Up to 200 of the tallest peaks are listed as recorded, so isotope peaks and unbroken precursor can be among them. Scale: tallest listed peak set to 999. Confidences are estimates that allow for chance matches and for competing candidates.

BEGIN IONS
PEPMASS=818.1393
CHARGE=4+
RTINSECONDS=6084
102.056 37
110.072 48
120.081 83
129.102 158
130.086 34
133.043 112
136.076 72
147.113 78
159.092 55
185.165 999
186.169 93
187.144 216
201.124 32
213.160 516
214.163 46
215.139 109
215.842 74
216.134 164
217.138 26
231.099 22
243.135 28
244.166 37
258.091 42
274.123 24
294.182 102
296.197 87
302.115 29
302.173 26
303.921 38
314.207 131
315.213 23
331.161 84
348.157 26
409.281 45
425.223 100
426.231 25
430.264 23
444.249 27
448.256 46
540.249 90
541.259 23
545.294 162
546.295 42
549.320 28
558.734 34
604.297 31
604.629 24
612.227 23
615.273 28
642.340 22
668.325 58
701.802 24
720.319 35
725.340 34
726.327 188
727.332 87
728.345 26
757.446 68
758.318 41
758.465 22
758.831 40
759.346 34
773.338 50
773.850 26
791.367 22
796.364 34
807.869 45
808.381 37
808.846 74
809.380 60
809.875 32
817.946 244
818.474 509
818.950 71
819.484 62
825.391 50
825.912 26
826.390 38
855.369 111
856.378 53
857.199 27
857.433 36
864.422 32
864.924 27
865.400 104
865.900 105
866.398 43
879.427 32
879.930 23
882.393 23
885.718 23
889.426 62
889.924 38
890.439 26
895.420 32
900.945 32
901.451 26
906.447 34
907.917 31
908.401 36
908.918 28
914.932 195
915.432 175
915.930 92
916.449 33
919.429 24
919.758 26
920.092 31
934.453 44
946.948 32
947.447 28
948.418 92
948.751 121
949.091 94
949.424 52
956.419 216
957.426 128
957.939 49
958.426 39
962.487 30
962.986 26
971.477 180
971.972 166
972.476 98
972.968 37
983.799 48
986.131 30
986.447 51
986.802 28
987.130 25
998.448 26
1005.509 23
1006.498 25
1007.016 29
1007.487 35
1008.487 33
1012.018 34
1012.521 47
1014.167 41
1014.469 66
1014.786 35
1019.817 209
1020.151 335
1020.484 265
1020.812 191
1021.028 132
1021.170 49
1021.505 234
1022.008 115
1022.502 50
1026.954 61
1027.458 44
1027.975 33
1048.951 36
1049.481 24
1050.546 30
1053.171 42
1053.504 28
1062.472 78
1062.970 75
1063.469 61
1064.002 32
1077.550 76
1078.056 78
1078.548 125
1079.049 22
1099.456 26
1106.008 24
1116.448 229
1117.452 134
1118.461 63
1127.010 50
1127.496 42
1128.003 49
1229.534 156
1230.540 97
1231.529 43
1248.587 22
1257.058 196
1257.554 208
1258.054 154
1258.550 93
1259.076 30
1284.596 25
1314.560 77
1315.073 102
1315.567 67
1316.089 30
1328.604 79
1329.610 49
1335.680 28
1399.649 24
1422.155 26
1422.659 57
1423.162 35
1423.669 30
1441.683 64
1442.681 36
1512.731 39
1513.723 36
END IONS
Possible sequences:
#1 LVTISKDPYEAC(cam)DGAHALVIC(cam)TEWDMFK 99%
Precursor error: +1.2 ppm; Matched intensity: 59%; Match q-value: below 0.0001; Taxon: Mus musculus; Measured neutral mass: 3268.528 Da
What each peak is:
102.056,E immonium
110.072,H immonium
120.081,F immonium
129.102,y1-H2O
130.086,y1-NH3
133.043,C(cam) immonium
136.076,Y immonium
147.113,y1
159.092,W immonium
185.165,a2
186.169,a2 M+1
187.144,int(TI-CO)
201.124,int(VT)
213.160,b2
214.163,b2 M+1
215.139,int(TI)
216.134,int(SK)
217.138,int(SK) M+1
231.099,int(TE)
274.123,int(IC(cam))
294.182,y2
296.197,b3-H2O
302.115,int(WD)
302.173,int(TIS)
314.207,b3
315.213,b3 M+1
331.161,int(SKD)
409.281,b4-H2O
425.223,y3
430.264,int(TISK)
444.249,int(ISKD)
540.249,y4
558.734,y8++
615.273,y9++
726.327,y5
727.332,y5 M+1
757.446,b7
825.391,y13++
855.369,y6
856.378,y6 M+1
889.426,y15++
889.924,y15++ M+1
914.932,b17++
915.432,b17++ M+1
915.930,b17++ M+2
946.948,y16++
947.447,y16++ M+1
948.418,y24+++
948.751,y24+++ M+1
949.091,y24+++ M+2
949.424,y24+++ M+3
956.419,y7
957.426,y7 M+1
958.426,y7 M+2
971.477,b18++
971.972,b18++ M+1
972.476,b18++ M+2
986.131,y25+++
1012.018,b19-H2O++
1012.521,b19-H2O++ M+1
1026.954,y17++
1027.458,y17++ M+1
1062.472,y18++
1062.970,y18++ M+1
1063.469,y18++ M+2
1077.550,b20++
1078.056,b20++ M+1
1078.548,b20++ M+2
1079.049,b20++ M+3
1116.448,y8
1117.452,y8 M+1
1118.461,y8 M+2
1127.010,y19++
1229.534,y9
1230.540,y9 M+1
1257.058,y21++
1257.554,y21++ M+1
1258.054,y21++ M+2
1258.550,y21++ M+3
1314.560,y22++
1315.073,y22++ M+1
1315.567,y22++ M+2
1328.604,y10
1329.610,y10 M+1
1441.683,y11
1442.681,y11 M+1
1512.731,y12
1513.723,y12 M+1

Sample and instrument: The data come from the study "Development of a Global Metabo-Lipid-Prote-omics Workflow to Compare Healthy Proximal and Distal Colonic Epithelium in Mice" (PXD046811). Material from Mus musculus was analysed. Enzyme: trypsin. Mass spectrometer Q Exactive HF-X, fragmentation HCD.